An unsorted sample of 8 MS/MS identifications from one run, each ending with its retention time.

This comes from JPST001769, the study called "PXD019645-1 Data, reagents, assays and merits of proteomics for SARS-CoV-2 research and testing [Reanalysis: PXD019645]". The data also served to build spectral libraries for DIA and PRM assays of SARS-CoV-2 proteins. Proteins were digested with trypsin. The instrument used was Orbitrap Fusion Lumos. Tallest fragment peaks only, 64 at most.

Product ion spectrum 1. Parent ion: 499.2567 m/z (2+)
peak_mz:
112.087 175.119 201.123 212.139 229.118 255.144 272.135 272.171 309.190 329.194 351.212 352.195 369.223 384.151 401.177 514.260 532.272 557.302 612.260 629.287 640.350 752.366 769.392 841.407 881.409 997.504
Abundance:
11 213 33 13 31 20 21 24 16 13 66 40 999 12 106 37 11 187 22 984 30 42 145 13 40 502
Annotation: 175.119 y1 +R; 272.171 y2 +P; 369.223 y3 +P; 640.350 y5 +RD; 769.392 y6 +E; 229.118 b2 +VE; 514.260 b4 +ER; 629.287 b5 +D; 255.144 y2-NH3; 351.212 y3-H2O; 352.195 y3-NH3; 752.366 y6-NH3; 881.409 y7-NH3; 612.260 b5-NH3; 201.123 a2; 997.504 prec; 272.135 int. RD; 401.177 int. ERD; 112.087 R-NH3 immonium
ID: VEERDPPR - 99%
Elution time: 2.5 minutes

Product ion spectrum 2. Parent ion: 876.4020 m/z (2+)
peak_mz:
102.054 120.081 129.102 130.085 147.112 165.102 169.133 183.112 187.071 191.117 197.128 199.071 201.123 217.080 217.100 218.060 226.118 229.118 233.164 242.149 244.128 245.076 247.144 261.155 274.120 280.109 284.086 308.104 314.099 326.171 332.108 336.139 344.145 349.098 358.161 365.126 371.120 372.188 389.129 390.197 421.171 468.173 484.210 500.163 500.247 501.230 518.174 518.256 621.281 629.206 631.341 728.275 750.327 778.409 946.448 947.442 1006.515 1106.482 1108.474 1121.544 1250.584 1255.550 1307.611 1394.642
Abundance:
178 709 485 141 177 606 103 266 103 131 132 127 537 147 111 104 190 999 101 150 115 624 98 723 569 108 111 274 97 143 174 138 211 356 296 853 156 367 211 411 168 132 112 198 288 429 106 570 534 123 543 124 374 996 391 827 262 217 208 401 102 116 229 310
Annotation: 147.112 y1 +K; 261.155 y2 +N; 390.197 y3 +E; 518.256 y4 +Q; 631.341 y5 +L; 778.409 y6 +F; 1006.515 y8 +EV; 1121.544 y9 +D; 1250.584 y10 +E; 1307.611 y11 +G; 1394.642 y12 +S; 229.118 b2 +LD; 358.161 b3 +E; 129.102 y1-H2O; 130.085 y1-NH3; 244.128 y2-NH3; 372.188 y3-H2O; 500.247 y4-H2O; 501.230 y4-NH3; 728.275 b7-H2O; 201.123 a2; 187.071 int. GE; 199.071 int. ES-H2O; 217.080 int. ES; 242.149 int. LQ; 245.076 int. DE; 247.144 int. VF; 314.099 int. DES-H2O; 332.108 int. DES; 344.145 int. DEV; 389.129 int. DESG; 102.054 E immonium; 120.081 F immonium
ID: LDESGEDEVFLQENK - 99%
Likely interfering peptide: FC(cam)GMFC(cam)PVEGSSENK (2+), giving 308.104 b2; 365.126 b3; 621.281 y6; 750.327 y7; 946.448 y9; 1106.482 y10
Elution time: 10.1 minutes

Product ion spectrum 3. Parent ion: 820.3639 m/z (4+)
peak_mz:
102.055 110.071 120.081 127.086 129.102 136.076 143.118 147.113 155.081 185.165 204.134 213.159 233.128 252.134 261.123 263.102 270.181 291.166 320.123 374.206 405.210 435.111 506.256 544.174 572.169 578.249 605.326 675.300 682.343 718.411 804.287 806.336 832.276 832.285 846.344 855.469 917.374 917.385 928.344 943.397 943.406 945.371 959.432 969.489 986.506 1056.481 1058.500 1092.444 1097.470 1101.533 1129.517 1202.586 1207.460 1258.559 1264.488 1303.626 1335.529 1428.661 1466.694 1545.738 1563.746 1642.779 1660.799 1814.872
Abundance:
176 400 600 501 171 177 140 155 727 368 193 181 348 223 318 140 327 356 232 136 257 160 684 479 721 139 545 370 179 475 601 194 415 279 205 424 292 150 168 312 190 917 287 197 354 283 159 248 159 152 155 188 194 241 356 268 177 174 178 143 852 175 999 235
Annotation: 147.113 y1 +K; 204.134 y2 +G; 291.166 y3 +S; 405.210 y4 +N; 506.256 y5 +T; 605.326 y6 +V; 718.411 y7 +L; 855.469 y8 +H; 986.506 y9 +M; 1101.533 y10 +D; 1202.586 y11 +T; 1303.626 y12 +T; 1466.694 y13 +Y; 1563.746 y14 +P; 1660.799 y15 +P; 1814.872 y17 +PG; 435.111 b3 +C(cam)C(cam)N; 572.169 b4 +H; 832.285 b6 +PY; 945.371 b7 +L; 1092.444 b8 +F; 1207.460 b9 +D; 1264.488 b10 +G; 1335.529 b11 +A; 129.102 y1-H2O; 969.489 y9-NH3; 1545.738 y14-H2O; 1642.779 y15-H2O; 928.344 b7-NH3; 544.174 a4; 804.287 a6; 917.374 a7; 127.086 int. PG-CO; 155.081 int. PG; 185.165 int. LV-CO; 213.159 int. LV; 233.128 int. PY-CO; 252.134 int. PGP; 261.123 int. PY; 263.102 int. FD; 320.123 int. FDG; 374.206 int. PYL; 578.249 int. PYTTD; 675.300 int. PPYTTD; 102.055 E immonium; 110.071 H immonium; 120.081 F immonium; 136.076 Y immonium
ID: C(cam)C(cam)NHPYLFDGAEPGPPYTTDMHLVTNSGK - 99%
Elution time: 11.3 minutes

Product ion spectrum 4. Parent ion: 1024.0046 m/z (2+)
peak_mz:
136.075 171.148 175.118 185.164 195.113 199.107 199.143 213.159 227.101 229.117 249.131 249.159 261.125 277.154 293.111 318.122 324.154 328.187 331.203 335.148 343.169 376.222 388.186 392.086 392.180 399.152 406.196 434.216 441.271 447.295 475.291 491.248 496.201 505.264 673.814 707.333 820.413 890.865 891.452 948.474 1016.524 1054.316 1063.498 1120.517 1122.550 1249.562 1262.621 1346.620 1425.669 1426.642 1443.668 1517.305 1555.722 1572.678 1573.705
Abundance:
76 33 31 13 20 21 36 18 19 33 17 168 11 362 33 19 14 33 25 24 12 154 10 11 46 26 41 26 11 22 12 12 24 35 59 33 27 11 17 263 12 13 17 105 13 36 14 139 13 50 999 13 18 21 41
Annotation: 175.118 y1 +R; 335.148 y2 +C(cam); 434.216 y3 +V; 707.333 y5 +C(cam)L; 820.413 y6 +L; 891.452 y7 +A; 948.474 y8 +G; 1063.498 y9 +D; 1120.517 y10 +G; 1249.562 y11 +E; 1346.620 y12 +P; 673.814 y12++; 1443.668 y13 +P; 277.154 b2 +YL; 376.222 b3 +V; 475.291 b4 +V; 318.122 y2-NH3; 1425.669 y13-H2O; 1426.642 y13-NH3; 249.159 a2; 447.295 a4; 171.148 int. VV-CO; 185.164 int. LV-CO; 195.113 int. PP; 199.107 int. EP-CO; 199.143 int. VV; 213.159 int. LV; 227.101 int. EP; 229.117 int. VE; 324.154 int. EPP; 328.187 int. VVE; 399.152 int. PEGD; 441.271 int. LVVE; 496.201 int. PPEGD; 136.075 Y immonium
ID: YLVVEPPEGDGALC(cam)LVC(cam)R - 99%
Elution time: 14.0 minutes

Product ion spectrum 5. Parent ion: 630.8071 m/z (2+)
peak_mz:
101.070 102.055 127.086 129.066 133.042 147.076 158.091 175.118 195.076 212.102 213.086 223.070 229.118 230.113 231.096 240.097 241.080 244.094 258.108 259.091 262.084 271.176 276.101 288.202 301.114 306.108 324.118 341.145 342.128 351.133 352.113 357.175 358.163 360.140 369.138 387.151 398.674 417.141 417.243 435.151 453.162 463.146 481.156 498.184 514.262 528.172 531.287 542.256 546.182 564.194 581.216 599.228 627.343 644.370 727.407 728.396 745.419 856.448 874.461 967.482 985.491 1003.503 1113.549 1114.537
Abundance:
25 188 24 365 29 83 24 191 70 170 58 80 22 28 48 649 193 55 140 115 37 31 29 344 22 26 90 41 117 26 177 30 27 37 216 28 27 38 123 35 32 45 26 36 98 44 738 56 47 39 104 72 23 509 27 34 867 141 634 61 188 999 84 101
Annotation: 175.118 y1 +R; 288.202 y2 +L; 417.243 y3 +E; 531.287 y4 +N; 644.370 y5 +I; 745.419 y6 +T; 874.461 y7 +E; 1003.503 y8 +E; 258.108 b2 +EQ; 387.151 b3 +E; 158.091 y1-NH3; 271.176 y2-NH3; 514.262 y4-NH3; 627.343 y5-NH3; 727.407 y6-H2O; 728.396 y6-NH3; 856.448 y7-H2O; 985.491 y8-H2O; 1113.549 y9-H2O; 1114.537 y9-NH3; 240.097 b2-H2O; 241.080 b2-NH3; 369.138 b3-H2O; 498.184 b4-H2O; 599.228 b5-H2O; 102.055 a1; 230.113 a2; 213.086 int. ET-H2O; 231.096 int. ET; 244.094 int. NE; 259.091 int. EE; 342.128 int. EET-H2O; 357.175 int. INE; 360.140 int. EET; 101.070 Q immonium
ID: EQEETINELR - 99%
Elution time: 6.8 minutes

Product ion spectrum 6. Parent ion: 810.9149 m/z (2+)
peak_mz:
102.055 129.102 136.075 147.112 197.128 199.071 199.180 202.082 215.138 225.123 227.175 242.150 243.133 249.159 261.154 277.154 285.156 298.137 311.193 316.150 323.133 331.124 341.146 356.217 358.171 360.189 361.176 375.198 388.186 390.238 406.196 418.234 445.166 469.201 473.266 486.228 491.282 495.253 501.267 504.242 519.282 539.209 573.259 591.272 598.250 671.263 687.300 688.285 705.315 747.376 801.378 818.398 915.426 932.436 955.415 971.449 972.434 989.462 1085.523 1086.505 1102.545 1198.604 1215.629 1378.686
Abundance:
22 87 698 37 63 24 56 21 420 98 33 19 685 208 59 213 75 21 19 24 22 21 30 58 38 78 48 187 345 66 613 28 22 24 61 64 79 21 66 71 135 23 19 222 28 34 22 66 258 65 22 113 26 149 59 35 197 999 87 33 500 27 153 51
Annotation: 147.112 y1 +K; 261.154 y2 +N; 375.198 y3 +N; 504.242 y4 +E; 591.272 y5 +S; 705.315 y6 +N; 818.398 y7 +L; 932.436 y8 +N; 989.462 y9 +G; 1102.545 y10 +I; 1215.629 y11 +L; 1378.686 y12 +Y; 243.133 b2 +EL; 406.196 b3 +Y; 519.282 b4 +L; 129.102 y1-H2O; 358.171 y3-NH3; 486.228 y4-H2O; 573.259 y5-H2O; 687.300 y6-H2O; 688.285 y6-NH3; 801.378 y7-NH3; 971.449 y9-H2O; 972.434 y9-NH3; 1085.523 y10-NH3; 1198.604 y11-NH3; 225.123 b2-H2O; 388.186 b3-H2O; 501.267 b4-H2O; 102.055 a1; 215.138 a2; 491.282 a4; 199.180 int. LI-CO; 202.082 int. NS; 227.175 int. LI; 249.159 int. LY-CO; 277.154 int. LY; 285.156 int. IGN; 331.124 int. NSE; 390.238 int. LYL; 445.166 int. NSEN; 136.075 Y immonium
ID: ELYLIGNLNSENNK - 99%
Elution time: 11.8 minutes

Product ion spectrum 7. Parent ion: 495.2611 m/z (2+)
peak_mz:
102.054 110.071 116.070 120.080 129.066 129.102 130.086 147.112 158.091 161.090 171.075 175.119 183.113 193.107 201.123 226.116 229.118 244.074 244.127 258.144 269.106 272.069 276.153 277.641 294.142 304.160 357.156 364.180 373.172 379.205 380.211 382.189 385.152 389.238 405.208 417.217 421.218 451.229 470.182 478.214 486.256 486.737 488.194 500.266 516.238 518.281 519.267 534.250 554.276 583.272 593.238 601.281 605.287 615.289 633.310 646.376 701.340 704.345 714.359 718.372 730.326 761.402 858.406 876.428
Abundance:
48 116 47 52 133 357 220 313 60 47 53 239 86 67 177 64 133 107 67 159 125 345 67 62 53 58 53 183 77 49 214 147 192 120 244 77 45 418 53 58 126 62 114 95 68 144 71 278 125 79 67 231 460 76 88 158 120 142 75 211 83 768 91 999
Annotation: 147.112 y1 +K; 276.153 y2 +E; 389.238 y3 +L; 518.281 y4 +E; 646.376 y5 +K; 761.402 y6 +D; 876.428 y7 +D; 229.118 b2 +LD; 601.281 b5 +DKE; 714.359 b6 +L; 129.102 y1-H2O; 130.086 y1-NH3; 258.144 y2-H2O; 500.266 y4-H2O; 583.272 b5-H2O; 201.123 a2; 486.256 prec-H2O++; 373.172 int. DKE; 488.194 int. DDKE; 102.054 E immonium
ID: LDDKELEK - 99%
Elution time: 4.2 minutes

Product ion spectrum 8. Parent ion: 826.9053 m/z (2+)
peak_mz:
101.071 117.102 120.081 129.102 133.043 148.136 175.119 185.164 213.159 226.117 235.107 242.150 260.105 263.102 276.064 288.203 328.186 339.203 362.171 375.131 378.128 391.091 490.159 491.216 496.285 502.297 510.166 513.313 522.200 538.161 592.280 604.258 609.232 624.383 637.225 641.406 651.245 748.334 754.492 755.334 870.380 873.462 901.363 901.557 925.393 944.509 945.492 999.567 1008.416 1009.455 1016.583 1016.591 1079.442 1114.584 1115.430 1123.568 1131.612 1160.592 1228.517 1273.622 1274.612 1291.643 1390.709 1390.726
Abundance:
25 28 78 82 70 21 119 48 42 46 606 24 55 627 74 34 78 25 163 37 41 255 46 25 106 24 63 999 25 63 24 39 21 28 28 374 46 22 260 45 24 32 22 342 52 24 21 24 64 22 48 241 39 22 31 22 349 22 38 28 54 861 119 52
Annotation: 175.119 y1 +R; 288.203 y2 +I; 513.313 y4 +PQ; 641.406 y5 +K; 754.492 y6 +L; 901.557 y7 +F; 1016.591 y8 +D; 1131.612 y9 +D; 1291.643 y10 +C(cam); 1390.709 y11 +V; 263.102 b2 +DF; 362.171 b3 +V; 522.200 b4 +C(cam); 637.225 b5 +D; 496.285 y4-NH3; 624.383 y5-NH3; 999.567 y8-NH3; 1114.584 y9-NH3; 1273.622 y10-H2O; 1274.612 y10-NH3; 235.107 a2; 609.232 a5; 226.117 int. PQ; 242.150 int. QI; 260.105 int. VC(cam); 276.064 int. C(cam)D; 339.203 int. PQI; 375.131 int. VC(cam)D; 378.128 int. DDF; 391.091 int. C(cam)DD; 490.159 int. VC(cam)DD; 491.216 int. DDFL; 538.161 int. C(cam)DDF; 101.071 Q immonium; 120.081 F immonium; 133.043 C(cam) immonium
ID: DFVC(cam)DDFLKPQIR - 99%
Likely interfering peptide: VHSHSAEMEAQLSQALEELGGQK (3+), giving 502.297 y5; 748.334 b7; 873.462 y8; 944.509 y9; 1008.416 b9
Elution time: 12.2 minutes